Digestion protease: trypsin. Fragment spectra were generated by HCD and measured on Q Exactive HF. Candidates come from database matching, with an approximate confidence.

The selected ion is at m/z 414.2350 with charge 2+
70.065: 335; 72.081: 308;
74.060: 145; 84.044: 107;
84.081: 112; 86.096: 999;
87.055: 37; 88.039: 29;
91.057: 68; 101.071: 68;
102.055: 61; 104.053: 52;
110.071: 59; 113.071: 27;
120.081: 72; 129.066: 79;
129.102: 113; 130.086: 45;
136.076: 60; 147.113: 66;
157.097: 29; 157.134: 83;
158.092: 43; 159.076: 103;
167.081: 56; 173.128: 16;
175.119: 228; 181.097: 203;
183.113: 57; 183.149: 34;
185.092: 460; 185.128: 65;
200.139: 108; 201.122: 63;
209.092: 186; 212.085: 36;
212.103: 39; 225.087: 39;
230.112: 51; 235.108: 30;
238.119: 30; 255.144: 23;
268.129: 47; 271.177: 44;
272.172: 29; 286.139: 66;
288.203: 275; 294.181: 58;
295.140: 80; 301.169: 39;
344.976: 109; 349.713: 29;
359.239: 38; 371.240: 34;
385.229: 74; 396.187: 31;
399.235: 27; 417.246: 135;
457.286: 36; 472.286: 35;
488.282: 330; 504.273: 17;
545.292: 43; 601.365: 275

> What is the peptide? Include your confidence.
{"EPLAEIR": 0.99}

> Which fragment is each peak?
ion	m/z
y1	175.119
y2	288.203
y3	417.246
y4	488.282
y5	601.365
y6++	349.713
y1-NH3	158.092
y2-NH3	271.177
y3-H2O	399.235
b2-H2O	209.092
a1	102.055
int(LA-CO)	157.134
int(LA)	185.128
Imm-P	70.065
Imm-E-H2O	84.044
Imm-L/I	86.096